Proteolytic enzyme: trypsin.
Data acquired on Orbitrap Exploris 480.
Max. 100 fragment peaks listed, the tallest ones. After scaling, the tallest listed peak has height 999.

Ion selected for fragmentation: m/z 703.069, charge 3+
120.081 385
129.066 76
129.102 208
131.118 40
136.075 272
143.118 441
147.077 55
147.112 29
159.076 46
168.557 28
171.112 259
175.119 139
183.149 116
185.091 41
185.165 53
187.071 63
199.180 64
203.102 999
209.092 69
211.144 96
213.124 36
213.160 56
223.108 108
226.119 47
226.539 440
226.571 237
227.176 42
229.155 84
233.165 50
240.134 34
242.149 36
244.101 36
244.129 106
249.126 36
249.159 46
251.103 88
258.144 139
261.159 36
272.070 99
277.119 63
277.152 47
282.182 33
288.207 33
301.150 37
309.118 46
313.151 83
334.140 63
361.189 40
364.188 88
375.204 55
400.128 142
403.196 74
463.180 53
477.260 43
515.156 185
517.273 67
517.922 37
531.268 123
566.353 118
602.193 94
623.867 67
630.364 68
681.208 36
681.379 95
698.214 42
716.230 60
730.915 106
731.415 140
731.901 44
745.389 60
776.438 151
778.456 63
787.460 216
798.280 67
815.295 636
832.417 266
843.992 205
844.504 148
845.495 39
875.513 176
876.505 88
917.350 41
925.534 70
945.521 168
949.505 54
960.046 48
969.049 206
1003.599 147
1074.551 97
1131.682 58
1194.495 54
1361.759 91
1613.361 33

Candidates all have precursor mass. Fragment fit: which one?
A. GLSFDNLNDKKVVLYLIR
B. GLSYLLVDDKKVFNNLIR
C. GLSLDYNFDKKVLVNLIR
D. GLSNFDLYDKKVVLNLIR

B, GLSYLLVDDKKVFNNLIR. Series b and y, matched ions: 6 for A, 17 for B, 6 for C and 6 for D.

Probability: 0.99
Peaks accounted for:
120.081	F immonium
136.075	Y immonium
143.118	a2
171.112	b2
175.119	y1
240.134	b3-H2O
258.144	b3
288.207	y2
361.189	int. VFN
364.188	int. LSY
403.196	b4-H2O
566.353	y9++
623.867	y10++
681.379	y11++
730.915	y12++
731.415	b13-NH3++
776.438	y6
778.456	y13-H2O++
787.460	y13++
843.992	y14++
875.513	y7
925.534	y15++
960.046	y16-H2O++
969.049	y16++
1003.599	y8
1131.682	y9
1361.759	y11